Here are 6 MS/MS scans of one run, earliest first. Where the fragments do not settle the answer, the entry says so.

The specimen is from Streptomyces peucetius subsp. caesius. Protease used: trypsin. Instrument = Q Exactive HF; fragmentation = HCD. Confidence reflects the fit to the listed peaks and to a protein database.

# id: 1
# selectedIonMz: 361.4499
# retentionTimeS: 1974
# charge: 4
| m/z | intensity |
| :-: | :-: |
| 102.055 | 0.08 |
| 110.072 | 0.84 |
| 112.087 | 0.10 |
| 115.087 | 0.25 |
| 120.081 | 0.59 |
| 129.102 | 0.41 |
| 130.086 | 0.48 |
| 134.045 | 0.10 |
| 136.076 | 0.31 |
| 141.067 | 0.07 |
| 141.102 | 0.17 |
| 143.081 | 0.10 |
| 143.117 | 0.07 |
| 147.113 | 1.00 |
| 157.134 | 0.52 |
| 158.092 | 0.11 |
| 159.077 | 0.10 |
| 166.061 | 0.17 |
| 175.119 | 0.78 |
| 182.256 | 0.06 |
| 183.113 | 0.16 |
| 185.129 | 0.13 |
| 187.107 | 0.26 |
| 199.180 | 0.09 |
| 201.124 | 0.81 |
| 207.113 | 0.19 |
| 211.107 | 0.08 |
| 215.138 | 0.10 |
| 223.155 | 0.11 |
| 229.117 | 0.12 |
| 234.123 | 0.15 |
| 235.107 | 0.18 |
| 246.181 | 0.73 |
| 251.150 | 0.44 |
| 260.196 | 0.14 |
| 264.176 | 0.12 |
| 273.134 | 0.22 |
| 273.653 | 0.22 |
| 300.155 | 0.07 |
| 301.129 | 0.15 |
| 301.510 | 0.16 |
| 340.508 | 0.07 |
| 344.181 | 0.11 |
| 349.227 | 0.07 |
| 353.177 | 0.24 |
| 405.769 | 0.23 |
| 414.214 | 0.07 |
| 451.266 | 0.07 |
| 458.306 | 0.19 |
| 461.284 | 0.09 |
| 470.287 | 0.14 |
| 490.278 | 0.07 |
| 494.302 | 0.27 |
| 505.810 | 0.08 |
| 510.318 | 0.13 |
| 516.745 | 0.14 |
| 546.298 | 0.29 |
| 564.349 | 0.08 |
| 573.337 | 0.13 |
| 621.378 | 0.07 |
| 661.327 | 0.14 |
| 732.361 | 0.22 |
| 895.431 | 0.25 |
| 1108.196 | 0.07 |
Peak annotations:
mz,ion
175.12,y1 +R
546.30,y4 +GEK(+57.02)
273.65,y4^2
661.33,y5 +D
732.36,y6 +A
895.43,y7 +Y
516.75,y8^2 +H
185.13,b2 +IA
158.09,y1-NH3
157.13,a2
414.21,int(LHY)
102.06,immonium E
110.07,immonium H
112.09,immonium R-NH3
136.08,immonium Y
Peptide: IALLHYADGEK(+57.02)R
Reliability: 0.60
Could also be: IALLHYADGE(+57.02)KR, 0.15; something else, 0.25
Precursor neutral mass: 1441.770 Da

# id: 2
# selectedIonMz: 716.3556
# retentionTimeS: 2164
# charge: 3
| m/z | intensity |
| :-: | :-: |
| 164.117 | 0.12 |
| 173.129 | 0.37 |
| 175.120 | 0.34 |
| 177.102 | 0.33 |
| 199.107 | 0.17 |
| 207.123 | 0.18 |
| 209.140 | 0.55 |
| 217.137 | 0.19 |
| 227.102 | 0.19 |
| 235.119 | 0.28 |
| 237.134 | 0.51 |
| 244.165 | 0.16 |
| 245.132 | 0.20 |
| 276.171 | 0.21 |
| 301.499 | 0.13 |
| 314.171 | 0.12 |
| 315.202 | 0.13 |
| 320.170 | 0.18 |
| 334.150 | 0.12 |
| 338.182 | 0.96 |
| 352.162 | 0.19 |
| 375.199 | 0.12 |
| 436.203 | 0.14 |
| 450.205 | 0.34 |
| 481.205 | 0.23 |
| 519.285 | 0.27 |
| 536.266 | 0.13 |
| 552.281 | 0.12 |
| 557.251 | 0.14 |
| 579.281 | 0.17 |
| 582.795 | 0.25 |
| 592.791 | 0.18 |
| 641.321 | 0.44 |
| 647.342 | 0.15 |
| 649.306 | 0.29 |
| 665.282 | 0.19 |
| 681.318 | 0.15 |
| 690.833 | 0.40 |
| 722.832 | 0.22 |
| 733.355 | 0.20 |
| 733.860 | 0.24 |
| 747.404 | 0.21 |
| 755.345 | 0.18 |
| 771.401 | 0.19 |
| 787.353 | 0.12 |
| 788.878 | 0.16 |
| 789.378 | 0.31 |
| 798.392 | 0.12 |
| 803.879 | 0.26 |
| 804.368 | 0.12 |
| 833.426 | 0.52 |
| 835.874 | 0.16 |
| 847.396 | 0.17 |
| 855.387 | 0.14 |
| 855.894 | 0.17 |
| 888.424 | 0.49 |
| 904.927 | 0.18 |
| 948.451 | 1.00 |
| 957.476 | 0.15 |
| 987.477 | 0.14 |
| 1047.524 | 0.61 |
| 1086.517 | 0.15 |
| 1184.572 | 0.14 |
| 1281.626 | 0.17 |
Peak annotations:
mz,ion
175.12,y1 +R
519.29,y5
647.34,y6 +Q
833.43,y7 +W
948.45,y8 +D
1047.52,y9 +V
1184.57,y10 +H
592.79,y10^2
1281.63,y11 +P
641.32,y11^2
733.36,y13^2 +PS
855.39,y15^2 +DE
904.93,y16^2 +V
649.31,y17^3 +H
338.18,b3 +TVH
552.28,b5 +VD
681.32,b6 +E
788.88,y14-H2O^2
789.38,y14-NH3^2
320.17,b3-H2O
847.40,b8-H2O
173.13,a2
199.11,int(EP-CO)
207.12,int(PH-CO)
209.14,int(VH-CO)
227.10,int(EP)
235.12,int(PH)
237.13,int(VH)
352.16,int(HVD)
481.21,int(HVDE)
733.86,y13^2+i
855.89,y15^2+i
Peptide: TVHVDEPSPHVDWQSGTVR as its M+1 isotope
Reliability: 0.90
Calculated mass: 2145.0239 Da | Bond coverage: 13 of 18 | Precursor neutral mass: 2146.045 Da (M+1 peak)

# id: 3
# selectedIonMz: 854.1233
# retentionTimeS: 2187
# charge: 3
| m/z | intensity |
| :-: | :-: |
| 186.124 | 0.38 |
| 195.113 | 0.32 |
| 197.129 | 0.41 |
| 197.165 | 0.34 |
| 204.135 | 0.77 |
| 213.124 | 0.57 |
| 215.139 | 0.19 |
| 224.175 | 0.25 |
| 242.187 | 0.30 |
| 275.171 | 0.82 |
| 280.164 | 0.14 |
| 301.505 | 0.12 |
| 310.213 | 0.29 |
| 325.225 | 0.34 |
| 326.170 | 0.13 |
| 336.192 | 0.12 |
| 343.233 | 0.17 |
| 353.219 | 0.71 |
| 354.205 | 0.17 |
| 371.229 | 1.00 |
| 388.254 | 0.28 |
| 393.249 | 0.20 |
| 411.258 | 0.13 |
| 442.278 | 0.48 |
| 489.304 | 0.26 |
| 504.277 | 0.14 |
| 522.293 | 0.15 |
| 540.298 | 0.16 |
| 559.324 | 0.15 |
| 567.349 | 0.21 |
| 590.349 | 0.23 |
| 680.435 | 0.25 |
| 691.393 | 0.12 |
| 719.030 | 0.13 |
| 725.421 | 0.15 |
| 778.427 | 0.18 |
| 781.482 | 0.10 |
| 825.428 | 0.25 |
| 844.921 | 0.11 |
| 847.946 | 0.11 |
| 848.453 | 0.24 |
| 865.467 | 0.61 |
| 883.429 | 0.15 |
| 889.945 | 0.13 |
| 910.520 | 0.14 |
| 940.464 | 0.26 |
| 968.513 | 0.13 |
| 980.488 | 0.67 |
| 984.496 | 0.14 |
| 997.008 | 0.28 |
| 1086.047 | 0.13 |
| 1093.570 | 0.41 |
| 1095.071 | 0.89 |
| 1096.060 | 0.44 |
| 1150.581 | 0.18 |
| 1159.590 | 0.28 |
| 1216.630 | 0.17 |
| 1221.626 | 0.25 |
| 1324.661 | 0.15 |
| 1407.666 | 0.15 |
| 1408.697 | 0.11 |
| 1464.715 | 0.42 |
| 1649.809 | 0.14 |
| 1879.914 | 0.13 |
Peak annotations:
mz,ion
204.14,y2 +GK
275.17,y3 +A
388.25,y4 +L
489.30,y5 +T
590.35,y6 +T
691.39,y7 +T
778.43,y8 +S
865.47,y9 +S
980.49,y10 +D
1093.57,y11 +L
1221.63,y12 +Q
1464.72,y15 +GGE
1649.81,y17 +GK
825.43,y17^2
889.95,y18^2 +E
1879.91,y19 +T
940.46,y19^2
997.01,y20^2 +L
1095.07,y22^2 +PV
1159.59,y23^2 +E
242.19,b2 +KI
371.23,b3 +E
567.35,b5 +PV
680.44,b6 +L
781.48,b7 +T
910.52,b8 +E
847.95,b16^2
186.12,y2-H2O
848.45,y9-NH3
1086.05,y22-H2O^2
1150.58,y23-H2O^2
224.18,b2-H2O
353.22,b3-H2O
354.21,b3-NH3
343.23,a3
197.13,int(PV)
215.14,int(LT)
310.21,int(PVL)
326.17,int(EPV)
411.26,int(PVLT)
540.30,int(PVLTE)
Peptide: KIEPVLTEGKGGEQLDSSTTTLAGK as its M+1 isotope
Reliability: 0.99
Calculated mass: 2558.3439 Da | Bond coverage: 18 of 24 | Precursor neutral mass: 2559.348 Da (M+1 peak)

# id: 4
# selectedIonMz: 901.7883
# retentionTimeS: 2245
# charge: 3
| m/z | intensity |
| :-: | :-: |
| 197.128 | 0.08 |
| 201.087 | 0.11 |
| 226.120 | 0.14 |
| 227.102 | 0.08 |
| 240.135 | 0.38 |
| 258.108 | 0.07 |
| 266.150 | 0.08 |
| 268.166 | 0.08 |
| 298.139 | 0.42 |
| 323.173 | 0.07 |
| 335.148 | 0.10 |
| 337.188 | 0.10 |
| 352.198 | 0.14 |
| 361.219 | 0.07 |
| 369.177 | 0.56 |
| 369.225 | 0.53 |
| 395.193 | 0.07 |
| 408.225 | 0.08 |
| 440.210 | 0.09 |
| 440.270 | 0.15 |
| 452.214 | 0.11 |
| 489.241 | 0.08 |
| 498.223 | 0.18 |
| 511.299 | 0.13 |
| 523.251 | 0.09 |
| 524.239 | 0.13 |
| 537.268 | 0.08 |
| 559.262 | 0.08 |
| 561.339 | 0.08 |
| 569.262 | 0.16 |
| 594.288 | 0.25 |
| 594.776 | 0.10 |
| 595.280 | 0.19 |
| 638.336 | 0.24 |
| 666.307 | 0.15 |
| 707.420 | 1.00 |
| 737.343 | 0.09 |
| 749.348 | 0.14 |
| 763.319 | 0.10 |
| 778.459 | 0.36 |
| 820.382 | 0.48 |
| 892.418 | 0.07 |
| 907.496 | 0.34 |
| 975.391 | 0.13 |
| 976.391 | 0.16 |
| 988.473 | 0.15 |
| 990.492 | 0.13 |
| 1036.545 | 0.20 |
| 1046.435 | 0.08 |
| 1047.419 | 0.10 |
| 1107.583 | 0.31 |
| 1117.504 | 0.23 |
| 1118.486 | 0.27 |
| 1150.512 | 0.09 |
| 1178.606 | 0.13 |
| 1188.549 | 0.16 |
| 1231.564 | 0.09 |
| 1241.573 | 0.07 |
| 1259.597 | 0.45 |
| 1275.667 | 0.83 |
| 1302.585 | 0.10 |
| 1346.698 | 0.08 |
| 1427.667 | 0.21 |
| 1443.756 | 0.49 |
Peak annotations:
mz,ion
369.23,y3 +PPR
511.30,y5 +AA
707.42,y7 +PV
778.46,y8 +A
907.50,y9 +E
1036.55,y10 +E
1107.58,y11 +A
1178.61,y12 +A
1275.67,y13 +P
638.34,y13^2
1346.70,y14 +A
1443.76,y15 +P
240.14,b3 +APA
369.18,b4 +E
594.29,b6 +PQ
820.38,b8 +PE
988.47,b10 +PA
1117.50,b11 +E
1188.55,b12 +A
1259.60,b13 +A
1427.67,b15 +PA
352.20,y3-NH3
1241.57,b13-H2O
197.13,int(PV)
201.09,int(AE)
226.12,int(PQ)
227.10,int(EP)
266.15,int(PAP)
268.17,int(APV)
298.14,int(PAE)
323.17,int(PQP)
337.19,int(APAP)
395.19,int(PAEP)
408.23,int(PAPAA)
440.21,int(PAEAA)
452.21,int(EPQP)
523.25,int(PAEPQ)
524.24,int(PEPAE)
537.27,int(PAEAAP)
Peptide: APAEPQPEPAEAAPAPAAEEAPVAAPPR as its M+1 isotope
Reliability: 0.98
Calculated mass: 2701.3348 Da | Bond coverage: 18 of 27 | Precursor neutral mass: 2702.343 Da (M+1 peak)

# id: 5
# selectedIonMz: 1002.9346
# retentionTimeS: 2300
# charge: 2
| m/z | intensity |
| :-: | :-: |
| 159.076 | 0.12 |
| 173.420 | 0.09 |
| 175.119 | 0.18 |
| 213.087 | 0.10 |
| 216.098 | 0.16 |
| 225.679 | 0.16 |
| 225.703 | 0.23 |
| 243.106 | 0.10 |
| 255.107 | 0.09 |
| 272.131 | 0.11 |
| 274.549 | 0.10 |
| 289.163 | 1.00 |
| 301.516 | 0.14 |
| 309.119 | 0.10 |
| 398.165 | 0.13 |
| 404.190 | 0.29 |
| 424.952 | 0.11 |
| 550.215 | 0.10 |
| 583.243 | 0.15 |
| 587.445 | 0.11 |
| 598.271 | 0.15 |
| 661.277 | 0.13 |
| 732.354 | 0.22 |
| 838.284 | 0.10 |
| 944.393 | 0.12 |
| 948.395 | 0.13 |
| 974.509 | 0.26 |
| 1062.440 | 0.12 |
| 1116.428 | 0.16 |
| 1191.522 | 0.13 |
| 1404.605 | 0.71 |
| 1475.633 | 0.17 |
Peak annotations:
mz,ion
175.12,y1 +R
289.16,y2 +N
404.19,y3 +N(+0.98)
598.27,y5 +GH
944.39,y7 +C(+57.02)W
1404.61,y11
1475.63,y12 +A
159.08,b2 +SA
216.10,b3 +G
948.40,b11
272.13,y2-NH3
583.24,b8-H2O
Peptide: SAGAGGEAPSYIC(+57.02)WGHN(+0.98)NR
Reliability: 0.95
Calculated mass: 2003.8544 Da | Precursor mass error: +0.1 ppm | Bond coverage: 10 of 18 | Precursor neutral mass: 2003.855 Da

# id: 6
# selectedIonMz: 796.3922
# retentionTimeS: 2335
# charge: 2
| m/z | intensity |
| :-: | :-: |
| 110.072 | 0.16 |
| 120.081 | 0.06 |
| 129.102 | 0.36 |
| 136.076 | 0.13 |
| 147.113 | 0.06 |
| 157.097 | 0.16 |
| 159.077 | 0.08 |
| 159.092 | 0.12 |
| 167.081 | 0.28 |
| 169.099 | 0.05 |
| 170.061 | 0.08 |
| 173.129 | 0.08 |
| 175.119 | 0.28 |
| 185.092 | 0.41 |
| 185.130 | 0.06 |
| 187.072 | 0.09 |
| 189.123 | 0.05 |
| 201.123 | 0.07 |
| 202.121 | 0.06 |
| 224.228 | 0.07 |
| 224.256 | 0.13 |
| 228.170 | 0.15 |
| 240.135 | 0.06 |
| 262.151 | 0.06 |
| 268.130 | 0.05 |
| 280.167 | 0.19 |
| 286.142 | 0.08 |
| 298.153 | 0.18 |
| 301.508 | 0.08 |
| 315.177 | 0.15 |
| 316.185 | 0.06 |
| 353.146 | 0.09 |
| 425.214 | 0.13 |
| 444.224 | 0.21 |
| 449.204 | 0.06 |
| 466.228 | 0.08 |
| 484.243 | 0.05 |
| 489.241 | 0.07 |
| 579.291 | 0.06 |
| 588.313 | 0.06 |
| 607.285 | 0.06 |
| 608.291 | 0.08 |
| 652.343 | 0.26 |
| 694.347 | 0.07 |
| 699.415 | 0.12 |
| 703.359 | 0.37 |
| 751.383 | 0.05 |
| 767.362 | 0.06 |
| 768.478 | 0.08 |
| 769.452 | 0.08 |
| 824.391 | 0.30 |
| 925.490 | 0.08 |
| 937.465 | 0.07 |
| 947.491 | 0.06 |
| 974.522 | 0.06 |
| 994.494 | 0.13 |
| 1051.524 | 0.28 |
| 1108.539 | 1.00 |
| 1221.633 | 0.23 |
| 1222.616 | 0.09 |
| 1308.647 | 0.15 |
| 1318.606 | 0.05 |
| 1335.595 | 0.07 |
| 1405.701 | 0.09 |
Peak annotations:
mz,ion
175.12,y1 +R
262.15,y2 +S
425.21,y3 +Y
652.34,y5 +QV
767.36,y6 +D
824.39,y7 +G
937.47,y8 +L
994.49,y9 +G
1051.52,y10 +G
1108.54,y11 +G
1221.63,y12 +I
1308.65,y13 +S
1405.70,y14 +P
703.36,y14^2
187.07,b2 +GE
484.24,b5 +PSI
489.24,y9-NH3^2
694.35,y14-H2O^2
353.15,b4-H2O
466.23,b5-H2O
159.08,a2
157.10,int(PS-CO)
167.08,int(PS-H2O)
173.13,int(SI-CO)
185.09,int(PS)
201.12,int(SI)
286.14,int(LGD)
136.08,immonium Y
Peptide: GEPSIGGGLGDQVYSR
Reliability: 0.99
Calculated mass: 1590.7638 Da | Precursor mass error: +3.8 ppm | Bond coverage: 13 of 15 | Precursor neutral mass: 1590.770 Da